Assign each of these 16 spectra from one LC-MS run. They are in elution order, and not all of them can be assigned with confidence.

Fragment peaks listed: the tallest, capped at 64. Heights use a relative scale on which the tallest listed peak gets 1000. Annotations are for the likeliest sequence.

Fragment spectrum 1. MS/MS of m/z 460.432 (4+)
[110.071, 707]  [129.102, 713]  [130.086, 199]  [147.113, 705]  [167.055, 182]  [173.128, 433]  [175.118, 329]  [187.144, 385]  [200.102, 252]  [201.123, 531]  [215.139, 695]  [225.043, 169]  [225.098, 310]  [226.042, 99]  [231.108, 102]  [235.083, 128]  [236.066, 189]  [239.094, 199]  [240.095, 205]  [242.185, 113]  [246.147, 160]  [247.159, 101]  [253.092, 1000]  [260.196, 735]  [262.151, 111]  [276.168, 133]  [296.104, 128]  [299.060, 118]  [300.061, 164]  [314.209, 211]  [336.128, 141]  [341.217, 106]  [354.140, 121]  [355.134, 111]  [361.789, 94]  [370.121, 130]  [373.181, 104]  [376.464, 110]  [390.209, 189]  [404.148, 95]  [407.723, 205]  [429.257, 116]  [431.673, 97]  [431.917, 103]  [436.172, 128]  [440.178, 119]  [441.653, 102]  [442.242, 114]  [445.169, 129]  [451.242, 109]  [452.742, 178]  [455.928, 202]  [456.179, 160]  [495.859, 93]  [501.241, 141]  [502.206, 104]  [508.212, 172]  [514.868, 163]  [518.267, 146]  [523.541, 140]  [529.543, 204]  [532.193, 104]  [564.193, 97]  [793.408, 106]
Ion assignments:
175.12 y1
276.17 y2
390.21 y3
518.27 y4
336.13 y5++
564.19 y9++
376.46 y9+++
495.86 y13+++
529.54 y14+++
431.67 y15++++
253.09 b2
354.14 b3
373.18 y3-NH3
501.24 y4-NH3
532.19 y9-CH4SO++
235.08 b2-H2O
225.10 a2
455.93 precursor-H2O++++
110.07 imm H
456.18 precursor-H2O++++ isotope
Proposed sequence: DHTVSATHGDM[Oxidation]DQNTR + a calcium ion in place of two protons (+37.947 Da) (site open)
Conf.: strong, 85%
Alternatives: DHTVSATH[Oxidation]GDMDQNTR plus a calcium ion in place of two protons (+37.947 Da), site not determined, very weak, 5%

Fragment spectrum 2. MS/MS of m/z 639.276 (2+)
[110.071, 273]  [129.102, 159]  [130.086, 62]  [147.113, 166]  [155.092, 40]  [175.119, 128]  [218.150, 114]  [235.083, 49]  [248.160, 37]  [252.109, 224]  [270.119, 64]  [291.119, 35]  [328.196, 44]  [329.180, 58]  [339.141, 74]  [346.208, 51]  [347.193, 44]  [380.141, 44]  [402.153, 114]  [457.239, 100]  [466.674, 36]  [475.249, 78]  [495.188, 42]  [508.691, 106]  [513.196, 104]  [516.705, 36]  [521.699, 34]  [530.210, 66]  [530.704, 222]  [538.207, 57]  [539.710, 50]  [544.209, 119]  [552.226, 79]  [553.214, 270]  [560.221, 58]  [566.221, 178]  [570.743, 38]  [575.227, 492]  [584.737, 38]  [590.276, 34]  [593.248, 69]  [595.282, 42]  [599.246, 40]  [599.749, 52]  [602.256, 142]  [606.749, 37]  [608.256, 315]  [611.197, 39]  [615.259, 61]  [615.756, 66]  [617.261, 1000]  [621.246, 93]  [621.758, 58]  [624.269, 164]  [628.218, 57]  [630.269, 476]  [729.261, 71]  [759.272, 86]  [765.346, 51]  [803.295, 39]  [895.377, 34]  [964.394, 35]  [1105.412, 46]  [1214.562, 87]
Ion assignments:
147.11 y1
218.15 y2
346.21 y3
513.20 y4
628.22 y5
570.74 y10++
252.11 b2
339.14 b3
765.35 b7
466.67 b8++
530.70 b9++
566.22 b10++
129.10 y1-H2O
130.09 y1-NH3
328.20 y3-H2O
329.18 y3-NH3
495.19 y4-H2O
611.20 y5-NH3
235.08 b2-NH3
521.70 b9-H2O++
630.27 precursor-H2O++
110.07 imm H
Proposed sequence: HNSPTLDEQAK with a calcium ion in place of two protons (+37.947 Da) (unlocalised)
Conf.: strong, 90%

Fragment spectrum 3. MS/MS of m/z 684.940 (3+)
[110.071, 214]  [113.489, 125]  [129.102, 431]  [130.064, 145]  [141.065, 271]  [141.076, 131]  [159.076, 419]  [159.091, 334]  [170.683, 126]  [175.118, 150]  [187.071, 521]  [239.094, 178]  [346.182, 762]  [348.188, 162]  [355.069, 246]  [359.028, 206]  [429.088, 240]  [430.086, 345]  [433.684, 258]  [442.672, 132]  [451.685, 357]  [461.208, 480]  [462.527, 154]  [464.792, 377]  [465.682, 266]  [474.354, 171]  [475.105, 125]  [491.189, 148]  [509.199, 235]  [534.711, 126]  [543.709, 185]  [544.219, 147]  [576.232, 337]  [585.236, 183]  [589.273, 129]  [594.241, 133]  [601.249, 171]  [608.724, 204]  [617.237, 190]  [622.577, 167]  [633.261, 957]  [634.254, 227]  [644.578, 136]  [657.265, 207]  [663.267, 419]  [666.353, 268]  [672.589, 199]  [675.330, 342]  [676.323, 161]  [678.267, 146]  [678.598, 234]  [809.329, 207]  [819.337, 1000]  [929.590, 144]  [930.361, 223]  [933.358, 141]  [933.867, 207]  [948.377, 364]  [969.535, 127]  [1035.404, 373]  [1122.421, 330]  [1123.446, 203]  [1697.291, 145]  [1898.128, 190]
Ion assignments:
175.12 y1
346.18 y3
461.21 y4
576.23 y5
633.26 y6
819.34 y7
948.38 y8
1035.40 y9
809.33 y14++
933.36 y16++
622.58 y16+++
187.07 b2
678.27 b6
930.36 b8
465.68 b8++
509.20 b9++
617.24 b11++
543.71 b10-H2O++
608.72 b11-NH3++
159.08 a2
663.27 precursor-CH4SO+++
678.60 precursor-H2O+++
110.07 imm H
159.09 imm W
933.87 y16++ isotope
Proposed sequence: GETM[Oxidation]KDDHSSEWGDDGNR selected as M+1
Conf.: very strong, 99%

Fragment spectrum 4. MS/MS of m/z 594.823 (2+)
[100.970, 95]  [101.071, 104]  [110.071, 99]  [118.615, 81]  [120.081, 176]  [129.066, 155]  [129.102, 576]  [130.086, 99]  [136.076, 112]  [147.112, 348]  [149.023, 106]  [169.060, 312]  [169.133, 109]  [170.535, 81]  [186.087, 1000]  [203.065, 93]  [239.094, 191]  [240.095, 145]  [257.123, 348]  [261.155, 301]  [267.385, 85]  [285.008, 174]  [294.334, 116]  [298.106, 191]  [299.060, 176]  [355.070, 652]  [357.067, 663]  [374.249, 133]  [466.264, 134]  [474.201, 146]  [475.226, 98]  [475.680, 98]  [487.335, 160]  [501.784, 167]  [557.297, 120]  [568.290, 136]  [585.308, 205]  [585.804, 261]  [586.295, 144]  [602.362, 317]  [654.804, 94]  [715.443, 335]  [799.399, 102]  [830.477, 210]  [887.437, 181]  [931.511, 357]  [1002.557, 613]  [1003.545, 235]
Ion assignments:
147.11 y1
374.25 y3
487.34 y4
602.36 y5
715.44 y6
830.48 y7
931.51 y8
466.26 y8++
1002.56 y9
501.78 y9++
186.09 b2
257.12 b3
129.10 y1-H2O
130.09 y1-NH3
557.30 y10-NH3++
169.06 b2-NH3
240.10 b3-NH3
585.80 precursor-NH3++
101.07 imm Q
Proposed sequence: GQATDIDIARK selected as M+1
Conf.: very strong, 99%

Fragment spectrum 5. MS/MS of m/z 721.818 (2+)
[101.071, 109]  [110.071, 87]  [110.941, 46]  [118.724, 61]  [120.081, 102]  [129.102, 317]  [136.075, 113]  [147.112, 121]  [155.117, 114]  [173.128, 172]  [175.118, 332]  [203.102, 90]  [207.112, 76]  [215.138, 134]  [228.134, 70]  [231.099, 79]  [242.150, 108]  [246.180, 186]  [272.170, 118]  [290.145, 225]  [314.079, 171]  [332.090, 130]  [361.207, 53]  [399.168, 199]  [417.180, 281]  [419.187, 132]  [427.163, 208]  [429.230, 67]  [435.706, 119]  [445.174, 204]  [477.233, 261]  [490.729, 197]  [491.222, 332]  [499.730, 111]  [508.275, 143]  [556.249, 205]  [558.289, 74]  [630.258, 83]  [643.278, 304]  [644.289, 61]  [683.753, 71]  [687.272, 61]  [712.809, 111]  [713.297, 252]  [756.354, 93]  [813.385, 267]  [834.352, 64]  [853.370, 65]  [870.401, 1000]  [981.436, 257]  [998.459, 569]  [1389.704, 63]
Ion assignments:
175.12 y1
290.15 y2
419.19 y3
556.25 y4
643.28 y5
756.35 y6
813.39 y7
870.40 y8
435.71 y8++
998.46 y9
499.73 y9++
332.09 b3
445.17 b4
630.26 b6
687.27 b7
853.37 y8-NH3
981.44 y9-NH3
490.73 y9-H2O++
491.22 y9-NH3++
314.08 b3-H2O
427.16 b4-H2O
417.18 a4
712.81 precursor-H2O++
713.30 precursor-NH3++
228.13 internal GGL
242.15 internal IQ
101.07 imm Q
110.07 imm H
Proposed sequence: C[Pyro-carbamidomethyl]TSIQGGLSHEDR
Conf.: moderate, 70%
Alternatives: something unlisted, very weak, 30%

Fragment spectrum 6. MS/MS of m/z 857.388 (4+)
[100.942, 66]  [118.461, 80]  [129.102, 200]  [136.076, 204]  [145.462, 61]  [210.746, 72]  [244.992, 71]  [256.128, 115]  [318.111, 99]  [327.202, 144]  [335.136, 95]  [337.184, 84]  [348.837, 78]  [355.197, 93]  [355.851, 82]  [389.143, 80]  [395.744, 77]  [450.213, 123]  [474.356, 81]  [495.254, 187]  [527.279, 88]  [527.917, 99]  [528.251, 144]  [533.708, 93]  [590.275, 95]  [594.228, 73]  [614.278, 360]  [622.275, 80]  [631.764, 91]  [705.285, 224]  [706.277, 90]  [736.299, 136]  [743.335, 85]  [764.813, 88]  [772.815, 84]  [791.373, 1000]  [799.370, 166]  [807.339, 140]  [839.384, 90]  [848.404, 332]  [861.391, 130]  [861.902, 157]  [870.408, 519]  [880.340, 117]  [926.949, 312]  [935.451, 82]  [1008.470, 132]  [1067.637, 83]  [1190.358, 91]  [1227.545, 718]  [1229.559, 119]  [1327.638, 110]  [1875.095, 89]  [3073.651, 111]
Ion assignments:
450.21 y4
736.30 y7
807.34 y8
1227.55 y12
614.28 y12++
791.37 y16++
527.92 y16+++
870.41 y18++
926.95 y19++
1008.47 y20++
880.34 b7
533.71 b9++
705.29 b13++
861.39 y18-H2O++
861.90 y18-NH3++
256.13 internal GTP
318.11 internal EMG
335.14 internal NGY
355.20 internal PGTV
136.08 imm Y
528.25 y16+++ isotope
Proposed sequence: M[Oxidation]KQDTEMGEATNGYIGTPGTVPVSHAGNDSGMR selected as M+2
Conf.: weak, 50%
Alternatives: MKQDTEM[Oxidation]GEATNGYIGTPGTVPVSHAGNDSGMR selected as M+2, very weak, 35%

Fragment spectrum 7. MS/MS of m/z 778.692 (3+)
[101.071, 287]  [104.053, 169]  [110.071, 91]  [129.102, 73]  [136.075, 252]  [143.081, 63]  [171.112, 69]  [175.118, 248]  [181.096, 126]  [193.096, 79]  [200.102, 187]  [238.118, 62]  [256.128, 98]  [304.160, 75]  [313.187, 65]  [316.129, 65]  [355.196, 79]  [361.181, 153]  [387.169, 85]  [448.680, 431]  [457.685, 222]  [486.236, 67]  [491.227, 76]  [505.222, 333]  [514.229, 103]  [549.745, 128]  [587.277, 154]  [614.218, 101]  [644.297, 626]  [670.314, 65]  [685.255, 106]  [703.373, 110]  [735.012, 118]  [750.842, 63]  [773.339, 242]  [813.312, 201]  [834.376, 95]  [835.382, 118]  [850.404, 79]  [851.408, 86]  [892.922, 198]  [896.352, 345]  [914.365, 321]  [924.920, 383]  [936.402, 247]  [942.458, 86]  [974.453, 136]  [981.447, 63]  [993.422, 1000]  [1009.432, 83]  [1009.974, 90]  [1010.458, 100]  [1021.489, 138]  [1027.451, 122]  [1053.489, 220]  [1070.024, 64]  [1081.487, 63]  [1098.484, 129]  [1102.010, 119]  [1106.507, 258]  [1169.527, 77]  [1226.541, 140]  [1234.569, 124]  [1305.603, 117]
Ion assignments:
175.12 y1
304.16 y2
361.18 y3
181.10 y3++
587.28 y5
644.30 y6
773.34 y7
387.17 y7++
936.40 y8
993.42 y9
1106.51 y10
1234.57 y11
1305.60 y12
614.22 b5
685.26 b6
813.31 b7
914.37 b8
457.69 b8++
1027.45 b9
514.23 b9++
1098.48 b10
549.75 b10++
1226.54 b11
670.31 b12++
851.41 y16-NH3++
896.35 b8-H2O
448.68 b8-H2O++
1009.43 b9-H2O
505.22 b9-H2O++
171.11 internal LG
200.10 internal AQ
313.19 internal IAQ
101.07 imm Q
104.05 imm M
110.07 imm H
136.08 imm Y
Proposed sequence: HTEMDAQTIAQLGYEGPEGER selected as M+2
Conf.: very strong, 99%

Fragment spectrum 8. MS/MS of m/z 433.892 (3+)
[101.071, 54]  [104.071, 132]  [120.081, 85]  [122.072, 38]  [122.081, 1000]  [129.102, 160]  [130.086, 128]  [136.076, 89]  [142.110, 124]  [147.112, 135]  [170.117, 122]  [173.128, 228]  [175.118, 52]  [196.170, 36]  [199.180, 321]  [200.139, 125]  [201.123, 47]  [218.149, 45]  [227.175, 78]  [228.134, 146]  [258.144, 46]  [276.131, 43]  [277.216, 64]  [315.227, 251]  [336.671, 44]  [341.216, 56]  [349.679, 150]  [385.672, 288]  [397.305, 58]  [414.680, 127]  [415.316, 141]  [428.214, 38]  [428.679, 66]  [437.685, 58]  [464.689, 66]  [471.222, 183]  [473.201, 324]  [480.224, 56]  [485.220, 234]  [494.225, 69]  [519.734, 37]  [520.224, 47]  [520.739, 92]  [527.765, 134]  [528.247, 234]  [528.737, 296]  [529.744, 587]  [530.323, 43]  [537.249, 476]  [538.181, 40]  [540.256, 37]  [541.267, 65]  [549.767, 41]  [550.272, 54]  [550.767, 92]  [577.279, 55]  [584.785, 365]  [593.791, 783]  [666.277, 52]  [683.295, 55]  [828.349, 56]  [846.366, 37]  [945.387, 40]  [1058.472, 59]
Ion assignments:
147.11 y1
218.15 y2
530.32 y5
683.30 y6
846.37 y7
480.22 y8++
537.25 y9++
593.79 y10++
227.18 b2
341.22 b3
129.10 y1-H2O
130.09 y1-NH3
200.14 y2-H2O
201.12 y2-NH3
666.28 y6-NH3
828.35 y7-H2O
414.68 y7-H2O++
471.22 y8-H2O++
528.25 y9-H2O++
528.74 y9-NH3++
584.79 y10-H2O++
199.18 a2
428.21 precursor-NH3+++
101.07 imm Q
136.08 imm Y
Proposed sequence: LLNIYDAQLAK and a calcium ion in place of two protons (+37.947 Da), position not fixed by the fragments
Conf.: strong, 90%

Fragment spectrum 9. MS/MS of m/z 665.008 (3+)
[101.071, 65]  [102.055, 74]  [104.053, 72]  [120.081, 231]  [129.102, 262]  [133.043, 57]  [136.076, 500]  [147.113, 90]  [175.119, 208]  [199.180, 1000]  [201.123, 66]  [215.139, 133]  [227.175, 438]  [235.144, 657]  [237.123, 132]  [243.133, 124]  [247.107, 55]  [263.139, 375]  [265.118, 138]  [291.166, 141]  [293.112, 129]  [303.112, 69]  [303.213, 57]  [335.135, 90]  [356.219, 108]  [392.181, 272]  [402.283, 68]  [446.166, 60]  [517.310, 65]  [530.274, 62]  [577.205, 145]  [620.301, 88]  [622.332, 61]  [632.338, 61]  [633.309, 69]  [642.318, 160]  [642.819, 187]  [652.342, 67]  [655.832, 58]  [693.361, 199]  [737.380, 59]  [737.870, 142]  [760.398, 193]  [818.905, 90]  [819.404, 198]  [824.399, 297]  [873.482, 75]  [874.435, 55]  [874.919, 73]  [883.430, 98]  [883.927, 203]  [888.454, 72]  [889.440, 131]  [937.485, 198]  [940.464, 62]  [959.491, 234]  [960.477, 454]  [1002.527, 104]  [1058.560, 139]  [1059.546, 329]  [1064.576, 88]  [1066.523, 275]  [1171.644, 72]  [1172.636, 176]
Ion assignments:
175.12 y1
303.21 y2
402.28 y3
517.31 y4
632.34 y5
760.40 y6
889.44 y7
960.48 y8
1059.55 y9
530.27 y9++
1172.64 y10
652.34 y11++
737.87 y13++
819.40 y14++
883.93 y15++
940.46 y16++
227.18 b2
356.22 b3
874.92 y15-H2O++
199.18 a2
215.14 internal LE-CO
243.13 internal LE
265.12 internal EY-CO
293.11 internal EY
303.11 internal GNM
335.14 internal YGN
101.07 imm Q
102.06 imm E
104.05 imm M
136.08 imm Y
Proposed sequence: LLEYGNMLVAEQDN[Deamidated]VKR
Conf.: very strong, 99%

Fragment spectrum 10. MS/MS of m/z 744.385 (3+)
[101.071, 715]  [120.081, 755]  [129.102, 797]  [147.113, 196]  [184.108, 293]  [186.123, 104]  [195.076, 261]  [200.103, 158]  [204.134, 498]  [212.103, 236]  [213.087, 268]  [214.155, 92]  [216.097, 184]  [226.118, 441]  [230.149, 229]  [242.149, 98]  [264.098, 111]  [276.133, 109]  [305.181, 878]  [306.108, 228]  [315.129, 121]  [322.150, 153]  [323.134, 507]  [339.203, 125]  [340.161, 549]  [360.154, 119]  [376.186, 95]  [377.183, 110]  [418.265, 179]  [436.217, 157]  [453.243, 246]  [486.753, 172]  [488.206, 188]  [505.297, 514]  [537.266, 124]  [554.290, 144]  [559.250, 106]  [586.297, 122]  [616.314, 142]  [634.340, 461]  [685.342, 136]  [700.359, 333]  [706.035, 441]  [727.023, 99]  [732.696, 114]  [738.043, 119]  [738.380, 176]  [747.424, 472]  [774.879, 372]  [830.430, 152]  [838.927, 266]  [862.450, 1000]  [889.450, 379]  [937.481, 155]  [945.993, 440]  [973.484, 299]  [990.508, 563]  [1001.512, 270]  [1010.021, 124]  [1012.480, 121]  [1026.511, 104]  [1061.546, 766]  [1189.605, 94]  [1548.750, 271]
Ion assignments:
147.11 y1
204.13 y2
305.18 y3
418.27 y4
505.30 y5
634.34 y6
747.42 y7
862.45 y8
990.51 y9
1061.55 y10
1189.61 y11
1548.75 y14
774.88 y14++
838.93 y15++
889.45 y16++
945.99 y17++
1010.02 y18++
706.04 y19+++
212.10 b2
340.16 b3
453.24 b4
554.29 b5
129.10 y1-H2O
186.12 y2-H2O
973.48 y9-NH3
486.75 y9-H2O++
586.30 y11-H2O++
937.48 y17-NH3++
1001.51 y18-NH3++
195.08 b2-NH3
322.15 b3-H2O
323.13 b3-NH3
436.22 b4-NH3
537.27 b5-NH3
184.11 a2
738.04 precursor-H2O+++
738.38 precursor-NH3+++
200.10 internal QA
213.09 internal PD
214.16 internal QL-CO
226.12 internal PQ
230.15 internal TK
242.15 internal QL
276.13 internal FQ
315.13 internal AQD
339.20 internal PQL
360.15 internal PDF
559.25 internal PDFQA
101.07 imm Q
120.08 imm F
Proposed sequence: NPQLTKPDFQAQDLESITGK selected as M+1
Conf.: very strong, 99%

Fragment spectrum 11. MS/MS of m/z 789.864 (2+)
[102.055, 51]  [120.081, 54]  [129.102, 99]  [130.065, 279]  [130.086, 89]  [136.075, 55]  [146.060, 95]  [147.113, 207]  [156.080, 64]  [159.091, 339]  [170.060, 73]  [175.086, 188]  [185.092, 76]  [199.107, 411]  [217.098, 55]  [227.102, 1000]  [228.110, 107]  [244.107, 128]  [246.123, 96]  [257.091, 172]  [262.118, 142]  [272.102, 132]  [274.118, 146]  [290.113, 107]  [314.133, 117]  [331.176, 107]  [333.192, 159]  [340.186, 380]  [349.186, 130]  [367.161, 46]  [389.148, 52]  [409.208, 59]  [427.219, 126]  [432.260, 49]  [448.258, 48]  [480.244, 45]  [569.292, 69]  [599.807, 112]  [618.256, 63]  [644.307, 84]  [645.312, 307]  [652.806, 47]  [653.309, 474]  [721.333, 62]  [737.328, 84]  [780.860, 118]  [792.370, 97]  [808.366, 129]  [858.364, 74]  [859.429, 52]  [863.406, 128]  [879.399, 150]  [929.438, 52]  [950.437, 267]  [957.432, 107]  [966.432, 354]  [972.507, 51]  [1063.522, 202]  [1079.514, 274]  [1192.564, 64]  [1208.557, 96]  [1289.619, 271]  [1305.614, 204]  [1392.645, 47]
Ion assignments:
147.11 y1
349.19 y2
448.26 y3
737.33 y5
808.37 y6
879.40 y7
966.43 y8
1079.51 y9
1208.56 y10
1305.61 y11
653.31 y11++
1392.65 y12
274.12 b2
129.10 y1-H2O
130.09 y1-NH3
331.18 y2-H2O
644.31 y11-H2O++
246.12 a2
780.86 precursor-H2O++
314.13 internal SPE
340.19 internal PEL
389.15 internal C[Carbamidomethyl]EV
427.22 internal SPEL
569.29 internal PELSAA
102.06 imm E
159.09 imm W
Proposed sequence: WSPELSAAC[Carbamidomethyl]EVW[Oxidation]K
Conf.: moderate, 75%
Alternatives: something unlisted, very weak, 25%

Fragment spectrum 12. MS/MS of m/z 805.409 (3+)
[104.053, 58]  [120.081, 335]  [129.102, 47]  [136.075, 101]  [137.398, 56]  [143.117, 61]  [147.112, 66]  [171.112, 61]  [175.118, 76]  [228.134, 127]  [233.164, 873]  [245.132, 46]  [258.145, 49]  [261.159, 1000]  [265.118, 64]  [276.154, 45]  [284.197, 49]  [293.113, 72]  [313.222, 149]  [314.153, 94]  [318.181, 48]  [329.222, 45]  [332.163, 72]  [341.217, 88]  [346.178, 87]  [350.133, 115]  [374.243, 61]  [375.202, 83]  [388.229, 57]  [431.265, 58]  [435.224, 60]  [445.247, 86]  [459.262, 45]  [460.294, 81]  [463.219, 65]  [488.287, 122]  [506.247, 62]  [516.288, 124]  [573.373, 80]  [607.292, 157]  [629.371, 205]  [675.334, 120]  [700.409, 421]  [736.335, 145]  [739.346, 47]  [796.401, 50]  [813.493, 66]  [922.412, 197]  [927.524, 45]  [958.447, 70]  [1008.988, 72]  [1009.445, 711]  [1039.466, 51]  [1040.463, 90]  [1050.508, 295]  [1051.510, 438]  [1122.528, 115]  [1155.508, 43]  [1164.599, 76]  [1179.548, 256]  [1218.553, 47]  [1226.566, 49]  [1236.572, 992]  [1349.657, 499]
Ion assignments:
175.12 y1
388.23 y3
516.29 y4
629.37 y5
700.41 y6
813.49 y7
293.11 b2
350.13 b3
463.22 b4
265.12 a2
435.22 a4
136.08 imm Y
Proposed sequence: YEGILYTVDTENSNIALQNVR selected as M+2
Conf.: strong, 90%

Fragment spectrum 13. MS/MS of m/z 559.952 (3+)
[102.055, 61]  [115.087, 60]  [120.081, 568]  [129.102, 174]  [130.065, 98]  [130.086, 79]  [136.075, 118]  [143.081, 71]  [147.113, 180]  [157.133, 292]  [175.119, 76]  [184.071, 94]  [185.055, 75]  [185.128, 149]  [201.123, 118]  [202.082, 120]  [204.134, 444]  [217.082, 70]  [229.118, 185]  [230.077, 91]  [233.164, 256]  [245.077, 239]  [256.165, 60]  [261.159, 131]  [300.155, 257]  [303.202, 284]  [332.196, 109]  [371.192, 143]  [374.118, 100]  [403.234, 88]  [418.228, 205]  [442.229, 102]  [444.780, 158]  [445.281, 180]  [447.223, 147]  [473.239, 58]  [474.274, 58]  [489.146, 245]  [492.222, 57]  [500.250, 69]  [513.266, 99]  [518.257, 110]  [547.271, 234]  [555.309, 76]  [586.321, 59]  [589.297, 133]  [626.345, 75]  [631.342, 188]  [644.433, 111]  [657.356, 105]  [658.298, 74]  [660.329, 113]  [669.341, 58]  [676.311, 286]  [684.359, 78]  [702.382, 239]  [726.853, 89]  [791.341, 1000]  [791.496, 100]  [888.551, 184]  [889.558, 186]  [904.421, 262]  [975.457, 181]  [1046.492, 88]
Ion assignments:
147.11 y1
204.13 y2
303.20 y3
418.23 y4
547.27 y5
676.31 y6
791.34 y7
904.42 y8
975.46 y9
1046.49 y10
261.16 b2
332.20 b3
447.22 b4
631.34 b6
702.38 b7
129.10 y1-H2O
130.09 y1-NH3
658.30 y6-H2O
233.16 a2
115.09 internal AA-CO
143.08 internal AA
157.13 internal LA-CO
185.13 internal LA
201.12 internal DL-CO
217.08 internal DE-CO
229.12 internal DL
245.08 internal DE
256.17 internal LAA
300.16 internal LAD
371.19 internal ADLA
374.12 internal DEE
489.15 internal DEED
102.06 imm E
120.08 imm F
Proposed sequence: FLADLAAAIDEEDVGK selected as M+1
Conf.: very strong, 98%

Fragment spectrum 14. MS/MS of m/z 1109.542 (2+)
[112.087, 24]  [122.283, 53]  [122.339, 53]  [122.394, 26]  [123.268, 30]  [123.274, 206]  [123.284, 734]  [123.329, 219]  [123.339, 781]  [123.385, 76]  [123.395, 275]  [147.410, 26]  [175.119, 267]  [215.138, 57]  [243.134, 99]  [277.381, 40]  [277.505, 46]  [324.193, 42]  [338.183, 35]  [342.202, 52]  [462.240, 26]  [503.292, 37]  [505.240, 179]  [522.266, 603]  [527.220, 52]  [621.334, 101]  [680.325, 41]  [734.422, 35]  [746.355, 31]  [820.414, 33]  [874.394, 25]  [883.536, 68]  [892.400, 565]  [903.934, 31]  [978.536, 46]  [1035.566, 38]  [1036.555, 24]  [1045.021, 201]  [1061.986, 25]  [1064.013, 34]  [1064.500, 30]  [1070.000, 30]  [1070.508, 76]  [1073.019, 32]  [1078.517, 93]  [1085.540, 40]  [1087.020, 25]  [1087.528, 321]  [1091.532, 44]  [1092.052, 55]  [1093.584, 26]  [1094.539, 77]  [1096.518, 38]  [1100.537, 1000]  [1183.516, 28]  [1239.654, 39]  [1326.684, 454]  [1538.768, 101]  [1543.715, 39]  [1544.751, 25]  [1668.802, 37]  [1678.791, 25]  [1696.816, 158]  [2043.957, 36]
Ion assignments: -
Proposed sequence: no reliable match

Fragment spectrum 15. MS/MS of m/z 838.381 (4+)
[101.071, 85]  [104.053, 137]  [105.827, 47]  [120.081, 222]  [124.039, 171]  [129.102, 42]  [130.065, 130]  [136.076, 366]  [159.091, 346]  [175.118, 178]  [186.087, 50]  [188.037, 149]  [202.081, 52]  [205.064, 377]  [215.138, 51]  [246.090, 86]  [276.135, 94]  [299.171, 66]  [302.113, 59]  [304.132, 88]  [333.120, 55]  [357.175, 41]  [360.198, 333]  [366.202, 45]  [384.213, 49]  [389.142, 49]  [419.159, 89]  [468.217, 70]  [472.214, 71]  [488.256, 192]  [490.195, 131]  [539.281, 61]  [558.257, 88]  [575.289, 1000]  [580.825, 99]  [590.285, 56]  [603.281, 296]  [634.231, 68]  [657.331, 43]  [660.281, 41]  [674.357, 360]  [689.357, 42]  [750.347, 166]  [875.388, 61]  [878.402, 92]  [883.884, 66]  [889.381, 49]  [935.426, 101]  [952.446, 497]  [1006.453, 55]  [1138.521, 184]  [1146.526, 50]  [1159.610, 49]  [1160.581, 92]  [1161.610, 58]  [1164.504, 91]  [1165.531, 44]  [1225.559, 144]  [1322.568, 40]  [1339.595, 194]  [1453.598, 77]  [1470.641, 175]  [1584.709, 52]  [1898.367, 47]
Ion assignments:
175.12 y1
360.20 y3
488.26 y4
575.29 y5
674.36 y6
952.45 y8
1138.52 y9
1225.56 y10
1339.60 y11
1470.64 y12
205.06 b2
304.13 b3
419.16 b4
490.20 b5
603.28 b6
750.35 b7
878.40 b8
935.43 b9
558.26 y5-NH3
657.33 y6-NH3
468.22 y8-NH3++
1322.57 y11-NH3
539.28 b6-CH4SO
1146.53 b12-H2O
276.14 a3
186.09 internal QG
202.08 internal NS
246.09 internal MN
299.17 internal NAI
302.11 internal WD
333.12 internal MNS
389.14 internal SWD
101.07 imm Q
104.05 imm M
120.08 imm F
136.08 imm Y
159.09 imm W
Proposed sequence: GM[Oxidation]VDALFQGATGMGTQNAIMNSWDYVSQGQR selected as M+1
Conf.: strong, 95%

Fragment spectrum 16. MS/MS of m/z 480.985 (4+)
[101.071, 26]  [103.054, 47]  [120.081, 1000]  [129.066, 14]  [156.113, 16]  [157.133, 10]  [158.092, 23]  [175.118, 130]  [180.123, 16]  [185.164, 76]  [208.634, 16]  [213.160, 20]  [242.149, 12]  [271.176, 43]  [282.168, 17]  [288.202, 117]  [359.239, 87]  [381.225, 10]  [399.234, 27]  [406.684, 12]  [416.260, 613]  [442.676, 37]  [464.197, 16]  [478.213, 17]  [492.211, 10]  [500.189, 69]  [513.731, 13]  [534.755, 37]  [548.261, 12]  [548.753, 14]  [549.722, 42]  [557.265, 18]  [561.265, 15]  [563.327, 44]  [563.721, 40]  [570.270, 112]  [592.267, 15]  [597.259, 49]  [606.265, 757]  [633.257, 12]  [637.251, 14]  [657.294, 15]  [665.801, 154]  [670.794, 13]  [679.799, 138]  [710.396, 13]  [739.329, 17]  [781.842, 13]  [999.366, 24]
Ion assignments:
175.12 y1
288.20 y2
359.24 y3
180.12 y3++
416.26 y4
208.63 y4++
563.33 y5
282.17 y5++
710.40 y6
213.16 b2
158.09 y1-NH3
271.18 y2-NH3
399.23 y4-NH3
185.16 a2
129.07 internal GA
242.15 internal GAL
101.07 imm Q
120.08 imm F
Proposed sequence: LVDTFPGQSIDFFGALR plus a calcium ion in place of two protons (+37.947 Da), site not determined
Conf.: weak, 40%
Alternatives: something unlisted, weak, 60%

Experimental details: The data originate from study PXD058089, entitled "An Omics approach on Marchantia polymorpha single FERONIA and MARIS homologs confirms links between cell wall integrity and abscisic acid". Sample origin: Marchantia polymorpha. The proteins had been digested by trypsin. MS2 spectra: HCD, acquired on Q Exactive Plus.